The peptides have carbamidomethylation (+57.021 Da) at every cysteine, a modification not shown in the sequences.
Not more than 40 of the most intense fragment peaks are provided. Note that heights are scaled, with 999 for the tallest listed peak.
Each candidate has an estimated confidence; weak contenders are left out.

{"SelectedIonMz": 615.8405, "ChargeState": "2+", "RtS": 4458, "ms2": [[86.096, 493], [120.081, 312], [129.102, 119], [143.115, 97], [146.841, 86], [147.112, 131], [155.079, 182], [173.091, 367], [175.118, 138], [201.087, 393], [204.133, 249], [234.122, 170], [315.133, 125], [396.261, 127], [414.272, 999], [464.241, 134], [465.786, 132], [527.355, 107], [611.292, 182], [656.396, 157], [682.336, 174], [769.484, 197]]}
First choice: AENFLEIPLGK, confident
PTMs: none | Formula: C57H91N13O17 | Calculated mass: 1229.6656 Da | Mass error: +0.7 ppm | Backbone bonds with an ion: 8 of 10 | Protein: DNA translocase FtsK (ftsK, P64166) | Organism: Streptococcus pneumoniae | Observed mass: 1229.666 Da
Fragment assignments: y1 = 147.11, y2 = 204.13, y4 = 414.27, y5 = 527.36, y6 = 656.40, y7 = 769.48, b2 = 201.09, b3 = 315.13, y1-H2O = 129.10, y4-H2O = 396.26, a2 = 173.09, immonium L/I = 86.10, immonium F = 120.08

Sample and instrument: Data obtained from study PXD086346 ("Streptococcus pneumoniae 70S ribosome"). The sample analysed here came from Streptococcus pneumoniae TIGR4. Sample conditions: strain: TIGR4; material: purified 70S ribosome; genotype: wild type; extract: in-gel trypsin digest, three gel slices. The protease here was trypsin. The measurements were made on Q Exactive HF.